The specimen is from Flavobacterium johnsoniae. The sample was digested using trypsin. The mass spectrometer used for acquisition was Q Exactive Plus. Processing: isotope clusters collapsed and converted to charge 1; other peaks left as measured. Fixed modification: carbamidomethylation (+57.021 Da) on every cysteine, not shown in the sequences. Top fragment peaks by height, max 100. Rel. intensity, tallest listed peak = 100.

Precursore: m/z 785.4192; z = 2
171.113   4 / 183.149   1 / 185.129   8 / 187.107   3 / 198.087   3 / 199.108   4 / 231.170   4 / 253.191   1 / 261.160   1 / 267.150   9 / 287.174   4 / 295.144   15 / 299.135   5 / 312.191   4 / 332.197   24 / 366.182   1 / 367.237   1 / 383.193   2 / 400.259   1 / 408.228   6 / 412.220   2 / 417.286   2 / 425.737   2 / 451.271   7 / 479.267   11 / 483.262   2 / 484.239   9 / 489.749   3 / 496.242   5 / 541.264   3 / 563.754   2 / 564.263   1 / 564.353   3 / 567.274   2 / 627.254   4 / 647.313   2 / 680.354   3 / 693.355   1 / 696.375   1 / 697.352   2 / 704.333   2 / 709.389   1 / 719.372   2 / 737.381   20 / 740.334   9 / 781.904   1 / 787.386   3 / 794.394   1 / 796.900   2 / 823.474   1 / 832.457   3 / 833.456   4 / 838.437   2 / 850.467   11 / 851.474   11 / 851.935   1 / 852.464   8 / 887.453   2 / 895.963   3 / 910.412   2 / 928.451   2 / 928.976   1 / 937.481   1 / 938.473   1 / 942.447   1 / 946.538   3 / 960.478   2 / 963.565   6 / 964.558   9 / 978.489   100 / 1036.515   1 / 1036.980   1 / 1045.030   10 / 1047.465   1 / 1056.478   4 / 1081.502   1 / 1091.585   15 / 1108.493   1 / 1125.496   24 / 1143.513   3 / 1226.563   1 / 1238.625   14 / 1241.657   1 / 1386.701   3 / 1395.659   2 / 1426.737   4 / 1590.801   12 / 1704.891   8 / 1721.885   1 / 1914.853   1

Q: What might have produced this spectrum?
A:
- AIFFLPSNLAYGEK (99%)

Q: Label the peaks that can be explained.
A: 978.49 is y9, 332.20 is b3, 1091.59 is y10, 1238.63 is y11, 479.27 is b4, 185.13 is b2, 451.27 is a4, 408.23 is internal IFF, 496.24 is y4, 299.14 is internal PSN, 489.75 is y9++, 680.35 is y6, 567.27 is y5, 960.48 is y9-H2O, 412.22 is internal LPSN, 794.39 is y7, 693.36 is y12++

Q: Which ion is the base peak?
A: At m/z 978.489 the ion is y9, which denotes the last 9 residues (PSNLAYGEK), charge 1+.